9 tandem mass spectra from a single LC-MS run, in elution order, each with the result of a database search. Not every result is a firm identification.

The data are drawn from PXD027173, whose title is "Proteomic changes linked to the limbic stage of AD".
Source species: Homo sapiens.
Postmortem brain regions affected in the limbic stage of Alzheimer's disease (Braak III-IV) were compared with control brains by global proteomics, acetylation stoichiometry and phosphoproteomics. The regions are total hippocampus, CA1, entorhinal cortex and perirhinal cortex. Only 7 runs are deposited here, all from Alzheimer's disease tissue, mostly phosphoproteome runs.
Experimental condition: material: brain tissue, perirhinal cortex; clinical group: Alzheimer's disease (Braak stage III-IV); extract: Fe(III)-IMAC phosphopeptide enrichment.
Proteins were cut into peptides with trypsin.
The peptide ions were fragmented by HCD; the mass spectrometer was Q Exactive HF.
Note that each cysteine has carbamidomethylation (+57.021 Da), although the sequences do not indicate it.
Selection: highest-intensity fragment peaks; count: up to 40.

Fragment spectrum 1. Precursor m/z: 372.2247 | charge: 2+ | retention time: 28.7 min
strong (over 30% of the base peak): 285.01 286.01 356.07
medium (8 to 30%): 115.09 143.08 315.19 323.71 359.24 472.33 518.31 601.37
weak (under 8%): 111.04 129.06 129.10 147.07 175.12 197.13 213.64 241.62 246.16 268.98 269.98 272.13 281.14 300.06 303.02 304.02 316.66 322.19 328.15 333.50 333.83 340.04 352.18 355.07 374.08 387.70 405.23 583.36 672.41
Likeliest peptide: AAEILAR
Conf.: leaning, 70%
Alternative assignments: AAELLAR (doubtful, 25%)
Mass alone cannot separate the I and L versions.
Measured neutral mass: 742.435 Da
Ion assignments for the leading candidate: 175.12 is y1; 246.16 is y2; 359.24 is y3; 472.33 is y4; 601.37 is y5; 672.41 is y6; 143.08 is b2; 272.13 is b3; 583.36 is y5-H2O; 115.09 is a2

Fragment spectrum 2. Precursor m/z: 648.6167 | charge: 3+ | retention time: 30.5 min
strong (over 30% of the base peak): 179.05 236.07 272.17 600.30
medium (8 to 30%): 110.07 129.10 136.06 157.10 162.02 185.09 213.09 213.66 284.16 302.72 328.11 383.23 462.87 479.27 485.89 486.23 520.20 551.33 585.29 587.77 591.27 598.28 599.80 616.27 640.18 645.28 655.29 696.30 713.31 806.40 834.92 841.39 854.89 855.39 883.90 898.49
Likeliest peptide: no reliable match
Measured neutral mass: 1942.828 Da

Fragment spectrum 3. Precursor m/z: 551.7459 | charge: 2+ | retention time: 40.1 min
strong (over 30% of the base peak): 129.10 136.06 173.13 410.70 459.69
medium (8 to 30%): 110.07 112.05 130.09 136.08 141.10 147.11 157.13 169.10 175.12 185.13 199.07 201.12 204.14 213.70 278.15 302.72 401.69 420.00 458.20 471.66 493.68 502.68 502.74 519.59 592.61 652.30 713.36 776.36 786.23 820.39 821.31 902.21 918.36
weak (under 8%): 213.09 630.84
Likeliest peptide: LAPATS(ph)YDGK
Conf.: tentative, 55%
Alternative assignments: LAPAT(ph)SYDGK (doubtful, 35%)
These differ only in where the modification sits.
Measured neutral mass: 1101.477 Da
Ion assignments for the leading candidate: 147.11 is y1; 204.14 is y2; 821.31 is y7; 918.36 is y8; 459.69 is y8^2+; 185.13 is b2; 129.10 is y1-H2O; 130.09 is y1-NH3; 652.30 is y6-H3PO4; 820.39 is y8-H3PO4; 410.70 is y8-H3PO4^2+; 157.13 is a2; 136.08 is imm. Y

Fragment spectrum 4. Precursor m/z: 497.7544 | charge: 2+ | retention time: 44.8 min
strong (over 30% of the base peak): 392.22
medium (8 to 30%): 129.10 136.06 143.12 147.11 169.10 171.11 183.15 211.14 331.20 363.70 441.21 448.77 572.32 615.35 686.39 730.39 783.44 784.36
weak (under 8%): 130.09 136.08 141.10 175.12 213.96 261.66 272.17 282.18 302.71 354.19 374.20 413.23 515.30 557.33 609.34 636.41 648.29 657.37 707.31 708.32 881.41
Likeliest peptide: IPALQGS(ph)TK
Conf.: leaning, 70%
Alternative assignments: IPALQGST(ph)K (doubtful, 20%)
These differ only in where the modification sits.
Measured neutral mass: 993.494 Da
Ion assignments for the leading candidate: 147.11 is y1; 784.36 is y7; 881.41 is y8; 441.21 is y8^2+; 211.14 is b2; 282.18 is b3; 129.10 is y1-H2O; 130.09 is y1-NH3; 374.20 is y4-H3PO4; 615.35 is y6-H3PO4; 686.39 is y7-H3PO4; 783.44 is y8-H3PO4; 392.22 is y8-H3PO4^2+; 183.15 is a2; 448.77 is p-H3PO4^2+; 141.10 is int PA-CO; 169.10 is int PA

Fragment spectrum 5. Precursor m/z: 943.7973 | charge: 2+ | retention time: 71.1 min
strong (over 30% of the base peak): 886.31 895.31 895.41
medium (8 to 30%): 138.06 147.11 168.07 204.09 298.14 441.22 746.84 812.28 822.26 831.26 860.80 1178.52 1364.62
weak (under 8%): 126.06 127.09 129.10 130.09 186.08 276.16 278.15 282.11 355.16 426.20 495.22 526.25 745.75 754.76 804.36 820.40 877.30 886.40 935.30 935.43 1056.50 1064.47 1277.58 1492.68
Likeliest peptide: unassigned
Measured neutral mass: 1885.580 Da

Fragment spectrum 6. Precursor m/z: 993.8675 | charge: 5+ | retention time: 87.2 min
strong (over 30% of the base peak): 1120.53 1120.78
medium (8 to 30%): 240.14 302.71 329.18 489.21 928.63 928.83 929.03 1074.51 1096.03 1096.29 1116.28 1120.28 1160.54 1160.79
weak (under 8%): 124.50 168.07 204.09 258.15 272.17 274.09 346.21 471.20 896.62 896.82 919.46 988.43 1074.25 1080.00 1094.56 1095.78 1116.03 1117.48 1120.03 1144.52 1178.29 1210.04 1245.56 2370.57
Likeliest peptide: unidentified
Measured neutral mass: 4964.301 Da

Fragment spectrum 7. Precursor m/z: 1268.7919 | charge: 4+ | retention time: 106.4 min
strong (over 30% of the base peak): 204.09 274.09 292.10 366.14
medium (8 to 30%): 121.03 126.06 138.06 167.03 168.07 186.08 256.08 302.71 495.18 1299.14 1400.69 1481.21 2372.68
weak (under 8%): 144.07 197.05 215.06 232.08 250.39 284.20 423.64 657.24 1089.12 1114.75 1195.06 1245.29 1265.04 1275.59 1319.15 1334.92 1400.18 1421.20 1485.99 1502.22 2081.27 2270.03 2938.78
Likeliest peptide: no confident match
Measured neutral mass: 5071.138 Da

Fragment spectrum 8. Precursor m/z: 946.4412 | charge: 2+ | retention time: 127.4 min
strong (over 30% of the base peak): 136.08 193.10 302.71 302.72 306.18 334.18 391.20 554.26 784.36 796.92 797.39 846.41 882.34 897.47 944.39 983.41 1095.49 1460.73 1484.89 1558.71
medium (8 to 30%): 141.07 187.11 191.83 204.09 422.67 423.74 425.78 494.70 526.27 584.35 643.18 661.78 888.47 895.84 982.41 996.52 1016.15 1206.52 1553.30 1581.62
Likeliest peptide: no confident match
Measured neutral mass: 1890.868 Da

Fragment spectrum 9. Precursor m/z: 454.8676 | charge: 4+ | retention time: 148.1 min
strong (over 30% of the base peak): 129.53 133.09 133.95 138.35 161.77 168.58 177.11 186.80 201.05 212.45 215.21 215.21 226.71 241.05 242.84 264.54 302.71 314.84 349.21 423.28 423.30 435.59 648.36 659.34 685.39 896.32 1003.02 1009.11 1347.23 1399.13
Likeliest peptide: no peptide assigned
Measured neutral mass: 1815.441 Da